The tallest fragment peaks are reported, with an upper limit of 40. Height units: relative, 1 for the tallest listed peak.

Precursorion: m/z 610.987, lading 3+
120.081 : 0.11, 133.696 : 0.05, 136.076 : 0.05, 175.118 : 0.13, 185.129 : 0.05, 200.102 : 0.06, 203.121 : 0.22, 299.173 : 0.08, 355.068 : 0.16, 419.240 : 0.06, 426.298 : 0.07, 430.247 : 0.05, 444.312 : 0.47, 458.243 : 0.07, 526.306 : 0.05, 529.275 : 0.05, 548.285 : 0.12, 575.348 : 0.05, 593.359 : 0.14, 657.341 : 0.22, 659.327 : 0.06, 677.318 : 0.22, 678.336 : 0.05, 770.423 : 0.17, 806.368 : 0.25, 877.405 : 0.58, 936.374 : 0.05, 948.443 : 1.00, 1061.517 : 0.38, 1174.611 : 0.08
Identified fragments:
- 175.118: y1+
- 419.240: y3+
- 548.285: y4+
- 677.318: y5+
- 806.368: y6+
- 877.405: y7+
- 948.443: y8+
- 1061.517: y9+
- 1174.611: y10+
- 458.243: b5+
- 529.275: b6+
- 657.341: b7+
- 770.423: b8+
- 659.327: y5-H2O+
- 203.121: a2+
- 430.247: a5+
- 185.129: internal IA
- 200.102: internal AQ
- 299.173: internal GGIA
Peptide: MVGGIAQIIAAQ[Deamidated]EEMLR
Match probability: 0.99
Lower-ranked matches: none in contention
Formula: C78H135N21O25S2; Monoisotopic mass: 1829.9379 Da; Bond coverage: 11 of 16; Protein: Talin-1 (TLN1, Q9Y490); Position in protein: 2494-2510; Taxon: Homo sapiens

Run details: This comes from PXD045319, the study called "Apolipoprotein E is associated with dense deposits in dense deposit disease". The biological material was derived from Homo sapiens. Recorded for this sample: material: laser-microdissected glomeruli (FFPE kidney biopsy). Cleavage enzyme: trypsin.